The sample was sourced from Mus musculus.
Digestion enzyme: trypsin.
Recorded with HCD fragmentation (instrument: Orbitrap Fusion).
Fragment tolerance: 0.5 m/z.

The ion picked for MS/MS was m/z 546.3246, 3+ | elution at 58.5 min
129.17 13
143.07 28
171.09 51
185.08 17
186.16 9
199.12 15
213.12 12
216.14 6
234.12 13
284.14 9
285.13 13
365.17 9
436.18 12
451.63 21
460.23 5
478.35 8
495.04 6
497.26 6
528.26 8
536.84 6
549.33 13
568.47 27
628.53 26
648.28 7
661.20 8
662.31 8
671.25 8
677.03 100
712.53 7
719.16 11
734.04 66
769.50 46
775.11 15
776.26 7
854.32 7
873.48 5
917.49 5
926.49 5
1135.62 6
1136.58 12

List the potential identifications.
* VANPPRLLQVIAMSK	confident, 99%

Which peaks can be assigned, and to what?
* 677.03 = y12 2+
* 734.04 = y13 2+
* 171.09 = b2
* 769.50 = y14 2+
* 143.07 = a2
* 628.53 = y11 2+
* 451.63 = y12 3+
* 234.12 = y2
* 129.17 = y1-H2O
* 549.33 = y5
* 285.13 = b3
* 436.18 = y4
* 365.17 = y3
* 648.28 = y6
* 216.14 = y2-H2O

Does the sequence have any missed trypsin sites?
Yes, 1: after R6.